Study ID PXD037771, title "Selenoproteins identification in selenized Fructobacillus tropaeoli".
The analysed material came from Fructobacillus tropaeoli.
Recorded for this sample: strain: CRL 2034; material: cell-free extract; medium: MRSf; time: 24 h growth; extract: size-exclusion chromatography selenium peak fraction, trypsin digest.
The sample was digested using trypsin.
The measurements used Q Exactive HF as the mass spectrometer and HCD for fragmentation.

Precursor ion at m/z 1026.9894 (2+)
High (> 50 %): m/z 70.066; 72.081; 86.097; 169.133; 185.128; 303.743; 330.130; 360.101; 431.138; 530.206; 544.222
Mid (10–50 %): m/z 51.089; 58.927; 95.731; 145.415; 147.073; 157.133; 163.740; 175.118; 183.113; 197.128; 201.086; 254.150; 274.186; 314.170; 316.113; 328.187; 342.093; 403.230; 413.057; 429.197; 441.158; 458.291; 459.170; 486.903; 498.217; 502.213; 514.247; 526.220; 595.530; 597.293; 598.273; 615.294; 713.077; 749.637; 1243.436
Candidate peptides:
- IAEDDVPVGPDEEANVEVR (0.90)
Modified residues: none | Precursor mass error: -0.2 ppm | Matched intensity: 53% | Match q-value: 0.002 | Source protein: Serine--tRNA ligase (serS, A0A3F3H1T6) | Organism: Fructobacillus tropaeoli | Precursor neutral mass: 2051.964 Da | Order not fixed by the main ion series: I1-A2, V6-V16
Peak annotations: 175.118 [y1], 274.186 [y2], 403.230 [y3], 185.128 [b2], 314.170 [b3], 429.197 [b4], 544.222 [b5], 157.133 [a2], 254.150 [internal PVG], 316.113 [internal AED], 328.187 [internal VEV], 330.130 [internal DDV], 342.093 [internal EDD-H2O], 360.101 [internal EDD], 431.138 [internal AEDD], 459.170 [internal EDDV], 70.066 [immonium P], 72.081 [immonium V], 86.097 [immonium L/I]